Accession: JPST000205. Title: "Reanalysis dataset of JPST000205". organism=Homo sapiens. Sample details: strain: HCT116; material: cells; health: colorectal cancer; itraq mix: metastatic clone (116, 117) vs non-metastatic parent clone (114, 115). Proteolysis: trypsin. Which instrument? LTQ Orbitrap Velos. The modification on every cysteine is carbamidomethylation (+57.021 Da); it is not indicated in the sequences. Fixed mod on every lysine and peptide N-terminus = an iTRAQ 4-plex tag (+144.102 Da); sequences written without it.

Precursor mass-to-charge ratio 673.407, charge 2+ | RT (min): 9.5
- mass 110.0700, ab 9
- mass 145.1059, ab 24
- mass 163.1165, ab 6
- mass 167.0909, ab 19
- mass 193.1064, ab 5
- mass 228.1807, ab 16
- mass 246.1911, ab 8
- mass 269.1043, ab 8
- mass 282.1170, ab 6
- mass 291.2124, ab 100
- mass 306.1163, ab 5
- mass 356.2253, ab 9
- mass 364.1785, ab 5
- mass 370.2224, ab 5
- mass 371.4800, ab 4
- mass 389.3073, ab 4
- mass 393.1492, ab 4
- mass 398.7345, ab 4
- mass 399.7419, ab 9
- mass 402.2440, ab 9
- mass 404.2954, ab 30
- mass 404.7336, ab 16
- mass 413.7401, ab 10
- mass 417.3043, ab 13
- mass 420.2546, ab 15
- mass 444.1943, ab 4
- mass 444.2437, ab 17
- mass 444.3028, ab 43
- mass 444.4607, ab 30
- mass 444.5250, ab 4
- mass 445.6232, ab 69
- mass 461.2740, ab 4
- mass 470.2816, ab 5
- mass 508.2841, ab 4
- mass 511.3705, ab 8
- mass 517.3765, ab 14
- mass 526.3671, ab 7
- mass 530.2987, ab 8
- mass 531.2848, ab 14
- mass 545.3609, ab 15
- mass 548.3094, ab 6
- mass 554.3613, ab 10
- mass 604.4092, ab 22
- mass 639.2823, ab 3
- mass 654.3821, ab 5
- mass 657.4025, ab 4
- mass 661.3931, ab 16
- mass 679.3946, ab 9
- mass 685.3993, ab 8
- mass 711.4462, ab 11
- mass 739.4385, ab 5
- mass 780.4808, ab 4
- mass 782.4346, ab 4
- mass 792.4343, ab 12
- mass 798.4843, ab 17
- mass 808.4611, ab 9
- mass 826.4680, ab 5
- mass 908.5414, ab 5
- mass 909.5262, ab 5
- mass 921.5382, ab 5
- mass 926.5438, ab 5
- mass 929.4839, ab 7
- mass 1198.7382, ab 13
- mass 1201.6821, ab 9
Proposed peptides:
- KHMLQEK 99%
PTMs: only the fixed ones
Theoretical neutral mass: 1344.7913 Da
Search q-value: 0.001
From protein: Tyrosine-protein phosphatase non-receptor type 23 (PTPN23, Q9H3S7)
Location: 1433-1439
Residues the ladder does not order: none
Fragment matches: 291.2124 y_1, 420.2546 y_2, 548.3094 y_3, 661.3931 y_4, 792.4343 y_5, 929.4839 y_6, 417.3043 b_1, 554.3613 b_2, 685.3993 b_3, 798.4843 b_4, 399.7419 b_4²⁺, 926.5438 b_5, 402.2440 y_2-H2O, 530.2987 y_3-H2O, 531.2848 y_3-NH3, 780.4808 b_4-H2O, 908.5414 b_5-H2O, 909.5262 b_5-NH3, 389.3073 a_1, 526.3671 a_2, 657.4025 a_3, 110.0700 H immonium, 145.1059 tag ion